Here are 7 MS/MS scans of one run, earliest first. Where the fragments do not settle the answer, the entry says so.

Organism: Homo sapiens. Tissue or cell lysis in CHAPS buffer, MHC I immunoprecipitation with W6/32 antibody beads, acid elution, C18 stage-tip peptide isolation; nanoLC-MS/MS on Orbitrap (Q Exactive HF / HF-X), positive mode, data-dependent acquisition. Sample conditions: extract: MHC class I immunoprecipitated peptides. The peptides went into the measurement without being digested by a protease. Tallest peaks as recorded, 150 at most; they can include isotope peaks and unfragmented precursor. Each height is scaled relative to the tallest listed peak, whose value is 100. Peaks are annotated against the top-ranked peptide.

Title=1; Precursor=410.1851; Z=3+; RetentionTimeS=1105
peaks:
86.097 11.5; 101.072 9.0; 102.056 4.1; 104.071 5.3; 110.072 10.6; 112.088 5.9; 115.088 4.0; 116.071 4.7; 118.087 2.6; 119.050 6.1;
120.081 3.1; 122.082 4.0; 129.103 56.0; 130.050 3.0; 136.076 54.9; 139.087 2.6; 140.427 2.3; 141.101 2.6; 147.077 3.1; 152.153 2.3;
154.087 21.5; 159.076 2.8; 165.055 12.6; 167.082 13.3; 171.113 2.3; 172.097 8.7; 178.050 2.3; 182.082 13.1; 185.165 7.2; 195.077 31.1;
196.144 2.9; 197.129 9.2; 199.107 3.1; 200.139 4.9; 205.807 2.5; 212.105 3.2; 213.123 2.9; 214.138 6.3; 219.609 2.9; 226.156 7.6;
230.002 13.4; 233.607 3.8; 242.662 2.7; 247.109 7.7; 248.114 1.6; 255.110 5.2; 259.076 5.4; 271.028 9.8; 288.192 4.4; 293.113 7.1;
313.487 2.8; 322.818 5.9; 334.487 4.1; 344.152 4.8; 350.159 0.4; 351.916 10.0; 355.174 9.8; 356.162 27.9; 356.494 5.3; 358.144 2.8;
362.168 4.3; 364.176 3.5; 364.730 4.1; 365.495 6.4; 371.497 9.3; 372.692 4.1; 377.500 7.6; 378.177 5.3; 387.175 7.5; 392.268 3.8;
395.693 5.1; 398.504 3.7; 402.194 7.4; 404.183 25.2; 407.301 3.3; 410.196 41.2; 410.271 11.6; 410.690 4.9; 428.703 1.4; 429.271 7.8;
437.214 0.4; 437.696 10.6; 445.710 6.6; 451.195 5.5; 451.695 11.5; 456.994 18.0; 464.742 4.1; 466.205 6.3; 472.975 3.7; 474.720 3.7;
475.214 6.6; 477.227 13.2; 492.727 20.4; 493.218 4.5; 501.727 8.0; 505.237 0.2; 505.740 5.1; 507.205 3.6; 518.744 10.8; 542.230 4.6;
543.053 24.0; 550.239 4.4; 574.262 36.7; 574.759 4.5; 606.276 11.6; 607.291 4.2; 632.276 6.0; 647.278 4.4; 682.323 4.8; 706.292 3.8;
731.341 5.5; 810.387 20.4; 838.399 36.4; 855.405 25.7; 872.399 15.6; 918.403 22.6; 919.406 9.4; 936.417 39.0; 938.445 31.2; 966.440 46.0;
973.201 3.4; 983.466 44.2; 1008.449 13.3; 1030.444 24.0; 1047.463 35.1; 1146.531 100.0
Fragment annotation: -
Ranked matches: none found
Precursor neutral mass: 1227.533 Da

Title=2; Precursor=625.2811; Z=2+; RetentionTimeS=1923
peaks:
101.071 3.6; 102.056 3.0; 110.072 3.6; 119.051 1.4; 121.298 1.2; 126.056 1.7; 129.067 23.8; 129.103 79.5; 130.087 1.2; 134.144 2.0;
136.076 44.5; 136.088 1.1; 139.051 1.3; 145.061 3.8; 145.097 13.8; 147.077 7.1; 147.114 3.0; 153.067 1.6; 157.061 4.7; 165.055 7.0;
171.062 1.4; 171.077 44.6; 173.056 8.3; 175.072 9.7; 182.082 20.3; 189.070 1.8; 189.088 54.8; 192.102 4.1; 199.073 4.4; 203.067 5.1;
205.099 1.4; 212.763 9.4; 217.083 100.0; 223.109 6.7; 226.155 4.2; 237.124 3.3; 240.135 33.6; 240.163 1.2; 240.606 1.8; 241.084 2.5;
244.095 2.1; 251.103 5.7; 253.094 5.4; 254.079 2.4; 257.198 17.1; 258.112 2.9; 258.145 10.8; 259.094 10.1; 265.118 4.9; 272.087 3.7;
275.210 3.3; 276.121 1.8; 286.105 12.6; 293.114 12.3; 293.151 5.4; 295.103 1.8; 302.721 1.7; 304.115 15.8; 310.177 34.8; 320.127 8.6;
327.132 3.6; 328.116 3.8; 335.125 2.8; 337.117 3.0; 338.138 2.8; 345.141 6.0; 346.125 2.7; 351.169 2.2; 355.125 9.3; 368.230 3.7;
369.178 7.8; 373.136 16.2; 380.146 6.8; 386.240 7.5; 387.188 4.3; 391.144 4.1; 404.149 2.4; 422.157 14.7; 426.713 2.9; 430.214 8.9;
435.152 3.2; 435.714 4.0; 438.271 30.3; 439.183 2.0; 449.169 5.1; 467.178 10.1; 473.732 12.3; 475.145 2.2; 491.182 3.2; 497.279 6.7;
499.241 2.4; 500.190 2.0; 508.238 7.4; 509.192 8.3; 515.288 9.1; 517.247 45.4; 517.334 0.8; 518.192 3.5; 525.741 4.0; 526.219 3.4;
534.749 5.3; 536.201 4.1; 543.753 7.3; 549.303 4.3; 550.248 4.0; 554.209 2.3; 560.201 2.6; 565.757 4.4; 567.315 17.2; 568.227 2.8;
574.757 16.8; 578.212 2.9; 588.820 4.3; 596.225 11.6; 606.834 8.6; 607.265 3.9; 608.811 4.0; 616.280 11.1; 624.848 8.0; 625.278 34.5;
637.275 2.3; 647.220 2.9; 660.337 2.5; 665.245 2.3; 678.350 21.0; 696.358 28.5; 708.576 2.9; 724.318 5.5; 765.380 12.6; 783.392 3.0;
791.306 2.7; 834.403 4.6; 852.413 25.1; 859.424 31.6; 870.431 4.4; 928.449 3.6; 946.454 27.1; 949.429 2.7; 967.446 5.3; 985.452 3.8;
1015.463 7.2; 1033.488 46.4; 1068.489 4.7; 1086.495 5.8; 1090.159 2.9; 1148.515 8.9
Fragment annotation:
182.082: y1 +Y
310.177: y2 +K
438.271: y3 +K
567.315: y4 +E
696.358: y5 +E
859.424: y6 +Y
430.214: y6++
946.454: y7 +S
473.732: y7++
1033.488: y8 +S
517.247: y8++
1148.515: y9 +D
574.757: y9++
217.083: b2 +TD
304.115: b3 +S
391.144: b4 +S
554.209: b5 +Y
1068.489: b9
534.749: b9++
293.151: y2-NH3
549.303: y4-H2O
678.350: y5-H2O
928.449: y7-H2O
508.238: y8-H2O++
565.757: y9-H2O++
199.073: b2-H2O
286.105: b3-H2O
373.136: b4-H2O
536.201: b5-H2O
665.245: b6-H2O
525.741: b9-H2O++
189.088: a2
276.121: a3
526.219: a5
616.280: p-H2O++
147.077: int(SS-CO)
157.061: int(SS-H2O)
175.072: int(SS)
203.067: int(DS)
223.109: int(SY-CO)
240.135: int(EK-H2O)
241.084: int(EE-H2O)
251.103: int(SY)
257.198: int(KK)
258.145: int(EK)
259.094: int(EE)
265.118: int(YE-CO)
293.114: int(YE)
320.127: int(SSY-H2O)
338.138: int(SSY)
368.230: int(EKK-H2O)
369.178: int(EEK-H2O)
380.146: int(SYE)
386.240: int(EKK)
387.188: int(EEK)
404.149: int(YEE-H2O)
422.157: int(YEE)
467.178: int(SSYE)
509.192: int(SYEE)
515.288: int(EEKK)
550.248: int(YEEK)
102.056: immonium E
136.076: immonium Y
Ranked matches:
1) TDSSYEEKKY (fairly high)
Molecular formula: C54H80N12O22
Share of listed intensity explained: 63%
Bonds covered: 9 of 9
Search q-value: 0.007
Precursor neutral mass: 1248.548 Da

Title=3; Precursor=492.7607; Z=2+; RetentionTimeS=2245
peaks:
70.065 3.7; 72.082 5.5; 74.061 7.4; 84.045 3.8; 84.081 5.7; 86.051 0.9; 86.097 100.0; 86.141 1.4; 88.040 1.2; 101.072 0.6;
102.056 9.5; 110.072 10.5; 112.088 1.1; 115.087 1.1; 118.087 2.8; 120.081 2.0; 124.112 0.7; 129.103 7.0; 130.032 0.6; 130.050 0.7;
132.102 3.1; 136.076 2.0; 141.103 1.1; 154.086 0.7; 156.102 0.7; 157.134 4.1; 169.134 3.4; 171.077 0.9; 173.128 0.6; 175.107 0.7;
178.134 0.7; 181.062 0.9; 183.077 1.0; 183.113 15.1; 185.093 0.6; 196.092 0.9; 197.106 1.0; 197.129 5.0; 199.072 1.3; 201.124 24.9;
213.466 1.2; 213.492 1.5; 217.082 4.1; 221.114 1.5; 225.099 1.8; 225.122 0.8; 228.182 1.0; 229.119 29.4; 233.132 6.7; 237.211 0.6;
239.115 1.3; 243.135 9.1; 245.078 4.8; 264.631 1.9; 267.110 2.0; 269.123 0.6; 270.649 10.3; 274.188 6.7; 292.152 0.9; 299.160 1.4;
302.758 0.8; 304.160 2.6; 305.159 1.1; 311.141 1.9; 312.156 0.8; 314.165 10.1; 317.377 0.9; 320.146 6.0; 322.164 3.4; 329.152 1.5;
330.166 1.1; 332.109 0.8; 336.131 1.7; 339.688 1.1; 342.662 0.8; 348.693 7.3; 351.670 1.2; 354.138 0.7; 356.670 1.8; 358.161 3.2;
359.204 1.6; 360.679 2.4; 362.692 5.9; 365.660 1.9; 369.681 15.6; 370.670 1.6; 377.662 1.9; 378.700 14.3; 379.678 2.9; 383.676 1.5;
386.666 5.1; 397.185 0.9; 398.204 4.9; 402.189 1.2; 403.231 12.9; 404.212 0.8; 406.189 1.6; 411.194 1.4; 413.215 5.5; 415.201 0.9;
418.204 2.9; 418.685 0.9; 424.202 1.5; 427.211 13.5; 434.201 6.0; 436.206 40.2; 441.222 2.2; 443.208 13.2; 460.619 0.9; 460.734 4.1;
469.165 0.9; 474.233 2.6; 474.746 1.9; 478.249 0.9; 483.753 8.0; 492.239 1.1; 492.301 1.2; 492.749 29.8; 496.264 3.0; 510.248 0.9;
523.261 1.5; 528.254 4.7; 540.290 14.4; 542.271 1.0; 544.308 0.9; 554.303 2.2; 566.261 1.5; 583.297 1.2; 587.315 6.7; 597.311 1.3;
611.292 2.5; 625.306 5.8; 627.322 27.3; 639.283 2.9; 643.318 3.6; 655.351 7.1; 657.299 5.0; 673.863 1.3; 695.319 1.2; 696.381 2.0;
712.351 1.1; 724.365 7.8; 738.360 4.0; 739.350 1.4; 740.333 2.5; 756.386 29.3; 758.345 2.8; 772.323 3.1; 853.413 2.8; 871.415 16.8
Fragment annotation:
132.102: y1 +L
398.204: y3 +HE
554.303: y4 +R
655.351: y5 +T
756.386: y6 +T
378.700: y6++
871.415: y7 +D
229.119: b2 +LD
330.166: b3 +T
587.315: b5 +TR
724.365: b6 +H
362.692: b6++
853.413: b7 +E
427.211: b7++
243.135: y2-H2O
312.156: b3-H2O
418.204: b7-H2O++
201.124: a2
696.381: a6
483.753: p-H2O++
199.072: int(DT-H2O)
217.082: int(DT)
239.115: int(HE-CO)
267.110: int(HE)
359.204: int(TTR)
474.233: int(DTTR)
496.264: int(TTRH)
74.061: immonium T
84.045: immonium E-H2O
86.097: immonium L/I
88.040: immonium D
102.056: immonium E
110.072: immonium H
112.088: immonium R-NH3
Ranked matches:
1) LDTTRHEL (fairly high)
Molecular formula: C41H69N13O15
Share of listed intensity explained: 45%
Bonds covered: 7 of 7
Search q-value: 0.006
Source protein: HAUS augmin-like complex subunit 8 (HAUS8, Q9BT25)
Precursor neutral mass: 983.507 Da

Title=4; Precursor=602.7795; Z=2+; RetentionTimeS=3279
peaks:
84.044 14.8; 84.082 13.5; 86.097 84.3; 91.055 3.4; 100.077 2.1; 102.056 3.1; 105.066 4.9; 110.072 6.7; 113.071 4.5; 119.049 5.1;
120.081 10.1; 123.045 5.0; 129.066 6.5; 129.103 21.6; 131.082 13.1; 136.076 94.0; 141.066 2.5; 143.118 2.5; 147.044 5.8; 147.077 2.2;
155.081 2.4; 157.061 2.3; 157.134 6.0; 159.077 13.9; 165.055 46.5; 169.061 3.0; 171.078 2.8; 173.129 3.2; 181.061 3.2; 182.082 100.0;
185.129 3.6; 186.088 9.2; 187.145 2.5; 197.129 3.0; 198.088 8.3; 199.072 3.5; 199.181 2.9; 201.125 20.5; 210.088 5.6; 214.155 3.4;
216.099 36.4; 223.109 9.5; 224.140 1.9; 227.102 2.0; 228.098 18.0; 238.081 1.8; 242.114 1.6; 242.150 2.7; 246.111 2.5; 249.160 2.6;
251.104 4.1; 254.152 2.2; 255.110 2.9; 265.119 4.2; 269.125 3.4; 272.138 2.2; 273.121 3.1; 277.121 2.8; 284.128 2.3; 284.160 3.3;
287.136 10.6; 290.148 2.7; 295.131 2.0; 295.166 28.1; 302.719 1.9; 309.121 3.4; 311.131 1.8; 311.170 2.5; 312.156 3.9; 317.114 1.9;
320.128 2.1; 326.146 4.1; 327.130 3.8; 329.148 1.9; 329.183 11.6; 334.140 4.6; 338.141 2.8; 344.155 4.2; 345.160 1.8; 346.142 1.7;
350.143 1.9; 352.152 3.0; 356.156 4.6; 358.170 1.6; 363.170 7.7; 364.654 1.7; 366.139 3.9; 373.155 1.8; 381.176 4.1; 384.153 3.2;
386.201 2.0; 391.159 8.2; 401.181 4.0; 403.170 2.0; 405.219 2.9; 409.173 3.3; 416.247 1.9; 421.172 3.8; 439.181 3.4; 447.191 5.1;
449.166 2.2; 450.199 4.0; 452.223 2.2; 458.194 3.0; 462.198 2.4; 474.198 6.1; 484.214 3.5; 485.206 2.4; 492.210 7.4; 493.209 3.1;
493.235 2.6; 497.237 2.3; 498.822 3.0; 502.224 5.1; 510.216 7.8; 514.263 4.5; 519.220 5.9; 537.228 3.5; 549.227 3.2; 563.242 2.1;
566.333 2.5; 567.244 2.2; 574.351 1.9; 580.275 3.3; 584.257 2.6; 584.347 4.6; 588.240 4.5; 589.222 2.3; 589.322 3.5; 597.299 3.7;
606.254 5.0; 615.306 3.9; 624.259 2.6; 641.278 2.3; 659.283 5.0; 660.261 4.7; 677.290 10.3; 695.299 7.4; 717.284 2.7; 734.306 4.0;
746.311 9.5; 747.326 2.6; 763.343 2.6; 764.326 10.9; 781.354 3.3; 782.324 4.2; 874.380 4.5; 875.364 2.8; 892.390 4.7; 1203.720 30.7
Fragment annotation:
182.082: y1 +Y
295.166: y2 +L
159.077: b2 +AS
246.111: b3 +S
409.173: b4 +Y
510.216: b5 +T
567.244: b6 +G
695.299: b7 +Q
493.235: y4-NH3
141.066: b2-H2O
228.098: b3-H2O
391.159: b4-H2O
492.210: b5-H2O
549.227: b6-H2O
677.290: b7-H2O
764.326: b8-H2O
892.390: b9-H2O
131.082: a2
381.176: a4
186.088: int(GQ)
198.088: int(QS-H2O)
214.155: int(QL-CO)
216.099: int(QS)
223.109: int(SY-CO)
242.150: int(QL)
251.104: int(SY)
255.110: int(GQS-H2O)
265.119: int(YT)
269.125: int(TGQ-H2O)
273.121: int(GQS)
287.136: int(TGQ)
311.170: int(SQL-H2O)
326.146: int(QSQ-H2O)
329.183: int(SQL)
334.140: int(SYT-H2O)
344.155: int(QSQ)
352.152: int(SYT)
401.181: int(GQSQ)
439.181: int(SSYT)
450.199: int(YTGQ)
84.044: immonium Q-NH3
86.097: immonium L/I
136.076: immonium Y
345.160: int(QSQ) isotope
493.209: b5-H2O isotope
Ranked matches:
1) ASSYTGQSQLY (high)
Molecular formula: C52H77N13O20
Share of listed intensity explained: 55%
Bonds covered: 8 of 10
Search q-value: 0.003
Source protein: Protein transport protein Sec31A (SEC31A, O94979)
Precursor neutral mass: 1203.544 Da

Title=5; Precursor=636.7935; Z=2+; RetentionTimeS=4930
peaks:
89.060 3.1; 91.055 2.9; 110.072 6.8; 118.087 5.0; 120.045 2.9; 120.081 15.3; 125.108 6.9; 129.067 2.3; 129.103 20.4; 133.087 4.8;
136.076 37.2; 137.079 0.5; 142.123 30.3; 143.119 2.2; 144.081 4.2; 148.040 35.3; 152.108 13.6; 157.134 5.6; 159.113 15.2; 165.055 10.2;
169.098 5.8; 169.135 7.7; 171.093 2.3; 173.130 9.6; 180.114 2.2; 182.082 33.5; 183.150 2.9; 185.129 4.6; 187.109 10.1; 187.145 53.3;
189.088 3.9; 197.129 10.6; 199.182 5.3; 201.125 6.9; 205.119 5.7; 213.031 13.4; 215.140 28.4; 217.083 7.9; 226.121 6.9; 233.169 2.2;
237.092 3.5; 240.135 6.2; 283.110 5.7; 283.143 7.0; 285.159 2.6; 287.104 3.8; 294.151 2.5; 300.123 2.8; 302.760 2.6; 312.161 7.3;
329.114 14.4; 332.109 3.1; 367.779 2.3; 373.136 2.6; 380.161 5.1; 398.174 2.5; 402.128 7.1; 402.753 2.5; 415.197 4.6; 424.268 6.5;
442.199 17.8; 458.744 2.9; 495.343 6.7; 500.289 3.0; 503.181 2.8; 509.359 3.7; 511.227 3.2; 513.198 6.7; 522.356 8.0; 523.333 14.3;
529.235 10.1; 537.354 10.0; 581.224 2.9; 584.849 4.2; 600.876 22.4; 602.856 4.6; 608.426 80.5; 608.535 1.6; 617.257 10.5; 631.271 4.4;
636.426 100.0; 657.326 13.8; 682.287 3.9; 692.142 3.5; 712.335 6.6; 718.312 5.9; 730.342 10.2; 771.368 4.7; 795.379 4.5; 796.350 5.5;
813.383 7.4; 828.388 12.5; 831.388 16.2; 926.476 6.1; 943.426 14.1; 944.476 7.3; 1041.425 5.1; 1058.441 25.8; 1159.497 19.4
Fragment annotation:
329.114: y2 +YM(ox)
442.199: y3 +I
828.388: y6 +WSL
943.426: y7 +D
1058.441: y8 +D
215.140: b2 +TL
631.271: b5 +DDW
718.312: b6 +S
831.388: b7 +L
944.476: b8 +I
197.129: b2-H2O
312.161: b3-H2O
813.383: b7-H2O
926.476: b8-H2O
187.145: a2
500.289: int(WSLI)
136.076: immonium Y
137.079: immonium Y isotope
Ranked matches:
1) TLDDWSLIYM(ox) (fairly high)
Molecular formula: C58H85N11O19S
Share of listed intensity explained: 26%
Bonds covered: 7 of 9
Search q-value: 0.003
Source protein: Cation channel sperm-associated protein 1 (CATSPER1, Q8NEC5)
Precursor neutral mass: 1271.572 Da

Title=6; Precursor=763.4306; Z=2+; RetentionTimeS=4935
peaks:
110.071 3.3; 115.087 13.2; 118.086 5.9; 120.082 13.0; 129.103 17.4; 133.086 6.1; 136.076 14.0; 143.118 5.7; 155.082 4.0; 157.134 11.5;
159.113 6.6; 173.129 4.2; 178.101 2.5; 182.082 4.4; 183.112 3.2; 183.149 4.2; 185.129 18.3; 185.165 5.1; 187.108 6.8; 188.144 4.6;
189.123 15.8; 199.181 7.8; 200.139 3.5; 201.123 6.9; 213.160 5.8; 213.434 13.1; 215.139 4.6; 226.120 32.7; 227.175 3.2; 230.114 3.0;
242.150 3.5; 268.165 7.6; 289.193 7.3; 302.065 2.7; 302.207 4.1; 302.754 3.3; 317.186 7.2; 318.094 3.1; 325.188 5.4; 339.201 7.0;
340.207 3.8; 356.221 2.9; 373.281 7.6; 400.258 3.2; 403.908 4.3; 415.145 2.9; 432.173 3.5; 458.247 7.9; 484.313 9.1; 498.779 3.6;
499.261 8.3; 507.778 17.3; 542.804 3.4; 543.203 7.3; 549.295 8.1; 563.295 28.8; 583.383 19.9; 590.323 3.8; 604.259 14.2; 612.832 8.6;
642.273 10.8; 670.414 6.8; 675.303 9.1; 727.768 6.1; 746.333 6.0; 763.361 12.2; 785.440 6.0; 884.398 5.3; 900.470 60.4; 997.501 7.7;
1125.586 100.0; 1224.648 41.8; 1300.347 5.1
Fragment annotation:
118.086: y1 +V
189.123: y2 +A
302.207: y3 +L
484.313: b4
583.383: b5 +V
670.414: b6 +S
785.440: b7 +D
900.470: b8 +D
499.261: b9++ +P
1125.586: b10 +Q
563.295: b10++
1224.648: b11 +V
612.832: b11++
157.134: int(LA-CO)
159.113: int(VS-CO)
185.129: int(LA)
185.165: int(VL-CO)
187.108: int(VS)
199.181: int(LL-CO)
213.160: int(VL)
226.120: int(PQ)
227.175: int(LL)
318.094: int(SDD)
325.188: int(PQV)
356.221: int(LLE)
415.145: int(SDDP)
Ranked matches:
1) KLLEVSDDPQVLAV (high)
Molecular formula: C68H116N16O23
Share of listed intensity explained: 57%
Bonds covered: 10 of 13
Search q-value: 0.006
Source protein: V-type proton ATPase subunit H (ATP6V1H, Q9UI12)
Precursor neutral mass: 1524.847 Da

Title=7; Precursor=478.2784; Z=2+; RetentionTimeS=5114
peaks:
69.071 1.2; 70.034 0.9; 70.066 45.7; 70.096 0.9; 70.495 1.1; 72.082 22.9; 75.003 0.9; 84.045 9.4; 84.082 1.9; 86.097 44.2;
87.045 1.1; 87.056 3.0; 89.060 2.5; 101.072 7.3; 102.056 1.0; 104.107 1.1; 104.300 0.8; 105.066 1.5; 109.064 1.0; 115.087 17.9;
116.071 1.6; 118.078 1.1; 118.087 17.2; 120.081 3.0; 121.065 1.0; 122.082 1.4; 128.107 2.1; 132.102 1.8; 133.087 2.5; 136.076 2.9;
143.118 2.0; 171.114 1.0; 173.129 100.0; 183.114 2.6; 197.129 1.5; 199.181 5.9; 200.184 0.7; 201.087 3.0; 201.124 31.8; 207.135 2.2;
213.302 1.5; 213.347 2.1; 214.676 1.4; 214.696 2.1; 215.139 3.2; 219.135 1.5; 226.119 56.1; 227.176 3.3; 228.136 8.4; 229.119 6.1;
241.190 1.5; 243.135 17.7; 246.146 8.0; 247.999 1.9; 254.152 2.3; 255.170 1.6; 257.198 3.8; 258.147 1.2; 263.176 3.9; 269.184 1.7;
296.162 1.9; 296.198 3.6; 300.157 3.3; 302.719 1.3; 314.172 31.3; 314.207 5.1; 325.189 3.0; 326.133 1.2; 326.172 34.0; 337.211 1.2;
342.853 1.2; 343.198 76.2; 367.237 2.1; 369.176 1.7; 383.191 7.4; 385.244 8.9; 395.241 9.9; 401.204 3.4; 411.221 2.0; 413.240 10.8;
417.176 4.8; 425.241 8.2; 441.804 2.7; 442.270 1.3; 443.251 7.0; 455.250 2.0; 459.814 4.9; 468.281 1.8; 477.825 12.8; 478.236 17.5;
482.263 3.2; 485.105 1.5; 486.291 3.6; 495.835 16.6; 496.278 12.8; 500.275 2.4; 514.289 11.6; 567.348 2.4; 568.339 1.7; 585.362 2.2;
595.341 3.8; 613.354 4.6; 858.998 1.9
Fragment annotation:
118.087: y1 +V
246.146: y2 +Q
343.198: y3 +P
442.270: y4 +V
201.124: b2 +SI
314.207: b3 +L
443.251: b4 +E
514.289: b5 +A
613.354: b6 +V
228.136: y2-H2O
229.119: y2-NH3
325.189: y3-H2O
326.172: y3-NH3
183.114: b2-H2O
296.198: b3-H2O
425.241: b4-H2O
496.278: b5-H2O
595.341: b6-H2O
173.129: a2
486.291: a5
585.362: a6
143.118: int(AV-CO)
171.114: int(AV)
197.129: int(VP)
199.181: int(IL-CO)
201.087: int(EA)
215.139: int(LE-CO)
226.119: int(PQ)
227.176: int(IL)
243.135: int(LE)
296.162: int(LEA-H2O)
300.157: int(EAV)
314.172: int(LEA)
413.240: int(LEAV)
70.066: immonium P
72.082: immonium V
84.045: immonium E-H2O
86.097: immonium L/I
101.072: immonium Q
102.056: immonium E
200.184: int(IL-CO) isotope
Ranked matches:
1) SILEAVPQV (high)
Molecular formula: C43H74N10O14
Share of listed intensity explained: 76%
Bonds covered: 7 of 8
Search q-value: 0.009
Source protein: GMP reductase 1 (GMPR, P36959)
Precursor neutral mass: 954.542 Da